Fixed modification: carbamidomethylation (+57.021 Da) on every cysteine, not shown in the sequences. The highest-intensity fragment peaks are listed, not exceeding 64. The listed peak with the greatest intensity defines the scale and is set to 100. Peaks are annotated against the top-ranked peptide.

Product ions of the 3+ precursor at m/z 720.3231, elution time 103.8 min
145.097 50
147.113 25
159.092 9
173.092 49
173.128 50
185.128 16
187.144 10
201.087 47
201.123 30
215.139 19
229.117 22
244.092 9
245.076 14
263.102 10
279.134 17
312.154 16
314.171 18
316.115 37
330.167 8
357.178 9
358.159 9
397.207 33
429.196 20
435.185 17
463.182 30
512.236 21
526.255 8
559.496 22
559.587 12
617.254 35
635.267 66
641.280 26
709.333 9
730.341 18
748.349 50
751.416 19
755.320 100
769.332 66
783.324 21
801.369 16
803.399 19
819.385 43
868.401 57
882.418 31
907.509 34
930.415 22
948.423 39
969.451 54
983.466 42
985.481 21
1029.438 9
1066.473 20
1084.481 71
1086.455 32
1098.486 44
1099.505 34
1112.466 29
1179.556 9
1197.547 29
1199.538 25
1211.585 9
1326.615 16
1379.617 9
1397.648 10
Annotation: y1 at 147.11; a2 at 173.09; b2 at 201.09; internal-LDT-H2O at 312.15; internal-IAE at 314.17; internal-LDT at 330.17; internal-LNE at 357.18; internal-ELD at 358.16; y3 at 397.21; internal-AELD at 429.20; a4 at 435.19; b4 at 463.18; y4 at 512.24; y5 at 641.28; y6 at 755.32; y7 at 868.40; y8 at 969.45; y9-H2O at 1066.47; y9 at 1084.48; y10-H2O at 1179.56; y10 at 1197.55; y11 at 1326.62; y12-H2O at 1379.62; y12 at 1397.65
Top hit: Q(deam)AFDDAIAELDTLNEDSYK, probability 90%
Chemical formula: C93H139N21O38
Monoisotopic mass: 2157.9590 Da
Share of listed intensity explained: 40%
Source protein: 14-3-3 protein eta (YWHAH, Q04917)
Residues: 199-217
Protein's organism: Homo sapiens
Observed mass: 2157.947 Da
Residues the ladder does not order: Q1-A2, F3-D4, D5-I7, S17-Y18

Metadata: Sample: Homo sapiens. Conditions of this sample: strain: NB4; material: cells; medium: RPMI-1640; method: label-free nanoLC-MS/MS, Q Exactive, Top10 HCD. The digest was prepared with trypsin. For these spectra the fragmentation method was HCD.